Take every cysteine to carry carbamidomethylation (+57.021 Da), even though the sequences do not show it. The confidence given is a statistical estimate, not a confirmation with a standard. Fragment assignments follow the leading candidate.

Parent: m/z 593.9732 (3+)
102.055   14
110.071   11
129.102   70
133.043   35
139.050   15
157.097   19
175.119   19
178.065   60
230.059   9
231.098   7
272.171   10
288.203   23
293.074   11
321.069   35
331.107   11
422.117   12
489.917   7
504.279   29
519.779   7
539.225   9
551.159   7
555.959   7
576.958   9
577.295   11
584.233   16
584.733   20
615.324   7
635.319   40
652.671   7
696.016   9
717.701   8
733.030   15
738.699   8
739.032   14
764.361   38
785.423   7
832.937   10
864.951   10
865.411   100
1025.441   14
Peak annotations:
102.055	imm. E
110.071	imm. H
175.119	y1
288.203	y2
519.779	y8^2
Call: AELHYQPQHQYPLR, uncertain / DAESLFRTKPMSEIR, outside chance
The fragments do not clearly separate these candidates.
Precursor neutral mass: 1778.898 Da

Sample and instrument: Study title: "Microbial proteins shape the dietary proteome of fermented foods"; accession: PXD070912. Conditions of this sample: material: tempeh; extract: SDS lysate, S-Trap tryptic peptides. Proteolysis: trypsin. Acquisition: HCD on Orbitrap Exploris 480.